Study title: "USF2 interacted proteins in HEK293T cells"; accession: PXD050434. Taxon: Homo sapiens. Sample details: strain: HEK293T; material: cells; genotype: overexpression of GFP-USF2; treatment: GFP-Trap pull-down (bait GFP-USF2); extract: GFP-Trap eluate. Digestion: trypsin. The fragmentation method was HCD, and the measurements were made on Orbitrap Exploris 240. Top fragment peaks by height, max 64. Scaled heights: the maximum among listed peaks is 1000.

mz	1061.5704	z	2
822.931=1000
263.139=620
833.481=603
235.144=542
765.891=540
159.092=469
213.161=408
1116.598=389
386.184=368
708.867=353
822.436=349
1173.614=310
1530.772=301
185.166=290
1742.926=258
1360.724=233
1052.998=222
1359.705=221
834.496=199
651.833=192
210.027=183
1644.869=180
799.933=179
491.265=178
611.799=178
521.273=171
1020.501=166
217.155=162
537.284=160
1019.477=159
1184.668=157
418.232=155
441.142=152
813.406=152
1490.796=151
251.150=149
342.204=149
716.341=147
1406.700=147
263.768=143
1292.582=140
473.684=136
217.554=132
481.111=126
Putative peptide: LVEGILHAPDAGWGNLVYVV
Chance of being right: 99%
Modifications: none; Elemental formula: C100H152N24O27; Share of listed intensity explained: 53%; Bond coverage: 11 of 19; Species: Homo sapiens; Precursor neutral mass: 2121.126 Da; Termini: one end was not made by the enzyme; Order taken from the database: L1-V2, G4-A8, P9-A11
Marked peaks: 217.16 -> y2, 213.16 -> b2, 342.20 -> b3, 833.48 -> b8, 1116.60 -> b11, 1173.61 -> b12, 1359.71 -> b13, 708.87 -> b14²⁺, 1530.77 -> b15, 765.89 -> b15²⁺, 822.44 -> b16²⁺, 1742.93 -> b17, 185.17 -> a2, 235.14 -> internal VY-CO, 251.15 -> internal LH, 263.14 -> internal VY, 159.09 -> imm W